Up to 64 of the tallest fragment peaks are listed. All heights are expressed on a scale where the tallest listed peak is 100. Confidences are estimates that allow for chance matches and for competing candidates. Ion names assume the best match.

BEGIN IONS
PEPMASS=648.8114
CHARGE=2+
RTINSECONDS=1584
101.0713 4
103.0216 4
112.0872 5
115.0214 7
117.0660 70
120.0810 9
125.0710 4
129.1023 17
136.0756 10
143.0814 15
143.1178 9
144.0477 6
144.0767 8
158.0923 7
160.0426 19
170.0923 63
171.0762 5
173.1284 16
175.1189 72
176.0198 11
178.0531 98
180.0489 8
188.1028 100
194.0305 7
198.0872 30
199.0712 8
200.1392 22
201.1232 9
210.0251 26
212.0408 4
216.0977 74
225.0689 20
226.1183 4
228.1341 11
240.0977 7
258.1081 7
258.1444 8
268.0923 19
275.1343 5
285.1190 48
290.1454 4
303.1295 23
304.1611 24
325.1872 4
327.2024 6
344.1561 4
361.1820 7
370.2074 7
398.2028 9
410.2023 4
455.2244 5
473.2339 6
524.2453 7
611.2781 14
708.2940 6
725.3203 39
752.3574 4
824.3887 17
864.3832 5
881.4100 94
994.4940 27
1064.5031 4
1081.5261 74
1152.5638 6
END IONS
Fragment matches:
175.1189  y1 +R
290.1454  y2 +D
361.1820  y3 +A
524.2453  y4 +Y
611.2781  y5 +S
725.3203  y6 +N
824.3887  y7 +V
881.4100  y8 +G
994.4940  y9 +L
1081.5261  y10 +S
1152.5638  y11 +A
216.0977  b2 +(+57.02)-SA
303.1295  b3 +S
473.2339  b5 +LG
158.0923  y1-NH3
344.1561  y3-NH3
708.2940  y6-NH3
864.3832  y8-NH3
1064.5031  y10-NH3
198.0872  b2-H2O
285.1190  b3-H2O
398.2028  b4-H2O
455.2244  b5-H2O
117.0660  a1
188.1028  a2
275.1343  a3
173.1284  internal SL-CO
201.1232  internal SL
258.1444  internal SLG
112.0872  immonium R-NH3
136.0756  immonium Y
Peptide: (+57.02)-SASLGVNSYADR [80%] or anything else [20%]

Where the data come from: Sample: Macrostomum lignano. Sample conditions: strain: DV1; material: adhesive footprints. The digesting enzyme was trypsin. These are HCD spectra acquired on Q Exactive.